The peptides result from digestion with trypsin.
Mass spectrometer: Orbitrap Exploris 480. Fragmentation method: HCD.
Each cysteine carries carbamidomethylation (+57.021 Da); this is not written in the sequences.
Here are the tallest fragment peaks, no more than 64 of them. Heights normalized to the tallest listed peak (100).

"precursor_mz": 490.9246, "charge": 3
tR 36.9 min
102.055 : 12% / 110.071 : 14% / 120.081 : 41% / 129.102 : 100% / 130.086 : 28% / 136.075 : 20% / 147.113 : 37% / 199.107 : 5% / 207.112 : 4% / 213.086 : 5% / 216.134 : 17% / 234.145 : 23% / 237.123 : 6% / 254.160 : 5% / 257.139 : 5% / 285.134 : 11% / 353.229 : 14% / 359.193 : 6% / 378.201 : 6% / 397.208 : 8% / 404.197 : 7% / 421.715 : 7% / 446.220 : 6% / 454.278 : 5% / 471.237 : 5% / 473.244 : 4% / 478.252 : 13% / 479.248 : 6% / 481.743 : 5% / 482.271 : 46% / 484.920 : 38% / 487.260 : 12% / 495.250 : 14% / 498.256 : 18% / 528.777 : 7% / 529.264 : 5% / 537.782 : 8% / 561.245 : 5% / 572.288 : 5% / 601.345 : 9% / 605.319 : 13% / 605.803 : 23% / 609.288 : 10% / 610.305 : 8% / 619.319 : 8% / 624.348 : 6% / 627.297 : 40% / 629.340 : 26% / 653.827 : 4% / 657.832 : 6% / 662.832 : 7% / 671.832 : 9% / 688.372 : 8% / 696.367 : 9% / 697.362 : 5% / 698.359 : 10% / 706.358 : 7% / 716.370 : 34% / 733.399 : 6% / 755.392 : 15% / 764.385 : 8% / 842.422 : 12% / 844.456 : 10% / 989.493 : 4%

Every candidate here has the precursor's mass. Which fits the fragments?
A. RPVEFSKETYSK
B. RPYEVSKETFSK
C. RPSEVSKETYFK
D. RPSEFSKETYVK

The peptide is RPVEFSKETYSK (A). Compare the matched b and y ions: 22 for A, 8 for B, 4 for C and 4 for D.

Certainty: 99%
Annotation: 102.055 -> imm. E | 120.081 -> imm. F | 129.102 -> y1-H2O | 130.086 -> y1-NH3 | 136.075 -> imm. Y | 147.113 -> y1 | 199.107 -> y3^2 | 216.134 -> y2-H2O | 234.145 -> y2 | 254.160 -> b2 | 353.229 -> b3 | 359.193 -> int(KET) | 378.201 -> y6^2 | 397.208 -> y3 | 421.715 -> y7^2 | 454.278 -> a4 | 478.252 -> b8-H2O^2 | 482.271 -> b4 | 484.920 -> prec-H2O^3 | 487.260 -> b8^2 | 495.250 -> y8^2 | 498.256 -> y4 | 528.777 -> b9-H2O^2 | 529.264 -> b9-NH3^2 | 537.782 -> b9^2 | 601.345 -> a5 | 609.288 -> y5-H2O | 610.305 -> b10-H2O^2 | 619.319 -> b10^2 | 627.297 -> y5 | 629.340 -> b5 | 653.827 -> b11-H2O^2 | 657.832 -> y11^2 | 662.832 -> b11^2 | 688.372 -> a6 | 698.359 -> b6-H2O | 716.370 -> b6 | 755.392 -> y6 | 842.422 -> y7 | 989.493 -> y8